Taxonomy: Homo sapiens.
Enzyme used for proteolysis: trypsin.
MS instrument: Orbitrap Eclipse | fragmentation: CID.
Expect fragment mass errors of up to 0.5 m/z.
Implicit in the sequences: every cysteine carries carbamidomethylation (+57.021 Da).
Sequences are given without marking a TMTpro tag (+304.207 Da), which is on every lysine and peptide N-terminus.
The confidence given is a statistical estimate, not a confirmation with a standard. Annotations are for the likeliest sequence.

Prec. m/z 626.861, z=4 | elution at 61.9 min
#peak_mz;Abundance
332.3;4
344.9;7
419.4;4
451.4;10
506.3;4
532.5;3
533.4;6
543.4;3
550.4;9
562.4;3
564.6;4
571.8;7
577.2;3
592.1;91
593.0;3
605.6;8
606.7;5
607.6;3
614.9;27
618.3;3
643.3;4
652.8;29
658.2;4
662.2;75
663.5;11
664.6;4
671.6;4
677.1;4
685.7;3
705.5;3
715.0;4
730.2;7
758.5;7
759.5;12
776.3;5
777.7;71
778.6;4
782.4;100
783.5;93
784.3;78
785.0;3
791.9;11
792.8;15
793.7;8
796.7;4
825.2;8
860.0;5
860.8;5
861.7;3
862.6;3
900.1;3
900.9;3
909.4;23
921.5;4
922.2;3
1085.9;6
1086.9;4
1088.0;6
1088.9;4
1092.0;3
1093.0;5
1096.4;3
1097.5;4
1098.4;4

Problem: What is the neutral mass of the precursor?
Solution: Subtract 1.00728 from the m/z and multiply the result by 4: 2503.415 Da.

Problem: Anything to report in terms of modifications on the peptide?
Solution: No modifications to list.

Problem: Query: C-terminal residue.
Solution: Arginine, written R.

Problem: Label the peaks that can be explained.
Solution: y8²⁺ = 605.6; y9²⁺ +L = 662.2; y15²⁺ = 909.4; b2 +NI = 532.5; b9²⁺ = 592.1; b11²⁺ +LG = 677.1; b12²⁺ +G = 705.5; b17³⁺ = 777.7; y4 or y13³⁺ = 550.4

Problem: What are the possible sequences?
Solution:
1. NIRPAGPGDLGGLKPYDR, probable, 95%

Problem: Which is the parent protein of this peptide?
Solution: Glutamate receptor-interacting protein 1 (GRIP1, Q9Y3R0), residues 1033 to 1050.

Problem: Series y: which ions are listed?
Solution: y8, y9 and y15.

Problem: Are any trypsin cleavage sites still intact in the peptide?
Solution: Missed cleavages: none.

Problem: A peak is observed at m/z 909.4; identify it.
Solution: The signal at m/z 909.4 corresponds to y15²⁺, namely the last 15 residues (PAGPGDLGGLKPYDR), charge 2+.